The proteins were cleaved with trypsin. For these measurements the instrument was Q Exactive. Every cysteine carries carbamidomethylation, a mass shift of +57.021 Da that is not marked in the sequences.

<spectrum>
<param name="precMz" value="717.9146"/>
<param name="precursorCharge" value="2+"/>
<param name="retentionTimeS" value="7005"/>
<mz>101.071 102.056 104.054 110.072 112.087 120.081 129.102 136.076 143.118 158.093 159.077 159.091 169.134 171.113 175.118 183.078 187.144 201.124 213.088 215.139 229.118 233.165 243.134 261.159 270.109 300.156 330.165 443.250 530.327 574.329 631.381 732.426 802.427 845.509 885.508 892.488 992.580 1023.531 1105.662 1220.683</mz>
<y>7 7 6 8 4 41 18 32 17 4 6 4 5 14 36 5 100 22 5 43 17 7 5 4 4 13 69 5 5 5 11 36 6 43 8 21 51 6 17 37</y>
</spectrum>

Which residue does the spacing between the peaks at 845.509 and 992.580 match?
The distance between the peaks is 147.071, which fits the residue mass of phenylalanine (F), 147.068.

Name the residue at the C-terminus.
Arginine (R).

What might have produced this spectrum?
TLDLFLTTLLER
ID confidence: secure, 99%

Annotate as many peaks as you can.
y1: 175.118
y4: 530.327
y5: 631.381
y6: 732.426
y7: 845.509
y8: 992.580
y9: 1105.662
y10: 1220.683
b2: 215.139
b3: 330.165
b4: 443.250
y1-NH3: 158.093
a2: 187.144
int LD-CO: 201.124
int LD: 229.118
int LF-CO: 233.165
int LE: 243.134
int LF: 261.159
imm E: 102.056
imm R-NH3: 112.087
imm F: 120.081

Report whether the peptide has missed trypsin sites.
The peptide contains none.